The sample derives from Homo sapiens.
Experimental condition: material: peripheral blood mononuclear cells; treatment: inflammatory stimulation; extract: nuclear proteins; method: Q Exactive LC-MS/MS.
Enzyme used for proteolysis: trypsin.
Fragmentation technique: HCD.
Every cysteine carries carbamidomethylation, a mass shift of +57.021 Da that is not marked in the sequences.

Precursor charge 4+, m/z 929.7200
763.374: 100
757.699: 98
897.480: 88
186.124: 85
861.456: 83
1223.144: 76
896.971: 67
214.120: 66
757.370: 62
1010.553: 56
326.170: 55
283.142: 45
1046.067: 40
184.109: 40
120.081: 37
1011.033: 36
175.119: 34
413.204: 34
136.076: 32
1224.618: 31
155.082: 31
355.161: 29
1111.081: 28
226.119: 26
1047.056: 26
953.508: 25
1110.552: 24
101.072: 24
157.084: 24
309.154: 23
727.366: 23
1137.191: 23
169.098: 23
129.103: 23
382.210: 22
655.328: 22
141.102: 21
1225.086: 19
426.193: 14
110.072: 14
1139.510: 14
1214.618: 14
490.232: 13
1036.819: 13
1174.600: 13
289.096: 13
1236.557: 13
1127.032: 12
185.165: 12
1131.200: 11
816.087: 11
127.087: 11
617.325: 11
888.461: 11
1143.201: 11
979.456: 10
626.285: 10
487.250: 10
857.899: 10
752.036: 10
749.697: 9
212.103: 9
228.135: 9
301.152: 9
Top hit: NVSVSPIDIGCQPGAEANIAPMCLLANVAHANRVR isolated at M+1
Assignment confidence: 75%
Close rivals: NVSVSPIDIGCQ(deam)PGAEANIAPMCLLANVAHANRVR 10%
Observed mass: 3714.851 Da (M+1 peak)
Ion assignments under the best match:
  897.480 y16 2+ isotope
  186.124 a2
  861.456 y15 2+
  1223.144 y23 2+
  896.971 y16 2+
  214.120 b2
  1010.553 y18 2+
  326.170 PID internal
  283.142 b3-H2O
  1046.067 y19 2+
  175.119 y1
  413.204 SPID internal
  355.161 PGAE internal
  226.119 PGA internal
  953.508 y17 2+
  101.072 immonium Q
  382.210 b4-H2O
  110.072 immonium H
  1214.618 y23-NH3 2+
  1174.600 y22 2+
  888.461 y16-NH3 2+
  487.250 b5
  301.152 b3